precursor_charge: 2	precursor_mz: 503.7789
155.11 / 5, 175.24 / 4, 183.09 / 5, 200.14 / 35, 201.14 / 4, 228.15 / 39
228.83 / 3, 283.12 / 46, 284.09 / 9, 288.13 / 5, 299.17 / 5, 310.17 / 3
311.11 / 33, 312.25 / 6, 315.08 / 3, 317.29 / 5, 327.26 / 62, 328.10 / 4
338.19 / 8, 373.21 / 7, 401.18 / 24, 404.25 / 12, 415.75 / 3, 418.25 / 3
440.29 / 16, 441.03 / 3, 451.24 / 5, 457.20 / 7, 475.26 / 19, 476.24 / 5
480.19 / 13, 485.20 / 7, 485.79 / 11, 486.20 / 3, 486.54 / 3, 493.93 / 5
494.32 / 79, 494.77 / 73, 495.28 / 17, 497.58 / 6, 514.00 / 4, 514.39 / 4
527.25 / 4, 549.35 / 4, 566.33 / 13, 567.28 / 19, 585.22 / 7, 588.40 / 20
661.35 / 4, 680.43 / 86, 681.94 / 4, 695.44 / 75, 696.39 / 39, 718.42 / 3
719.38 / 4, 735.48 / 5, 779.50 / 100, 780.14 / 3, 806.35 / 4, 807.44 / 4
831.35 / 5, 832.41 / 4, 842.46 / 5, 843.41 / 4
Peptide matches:
  NLVLSGFEK 95%
Mods: none
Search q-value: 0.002
Source protein: SUMO-activating enzyme subunit (AB1Y20_021062, A0AB34JJB8)
Organism: Prymnesium parvum
Neutral mass: 1005.543 Da
Order not fixed by the main ion series: N1-L2, G6-K9
Peak labels: {"200.14": "a2", "228.15": "b2", "299.17": "a3", "310.17": "b3-NH3", "327.26": "b3", "440.29": "b4", "480.19": "y4", "494.32": "prec-H2O²⁺", "527.25": "b5", "549.35": "y5-H2O", "566.33": "b6-H2O", "567.28": "y5", "680.43": "y6", "779.50": "y7", "842.46": "b8-H2O"}

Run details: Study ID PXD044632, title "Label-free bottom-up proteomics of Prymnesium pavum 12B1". Organism(s): Prymnesium parvum. Recorded for this sample: strain: 12B1; material: lyophilized cell pellet; extract: tryptic peptides (urea/SDS lysate). Protease used: trypsin. MS instrument: Orbitrap Fusion | fragmentation: CID. Fragment tolerance: 0.5 m/z.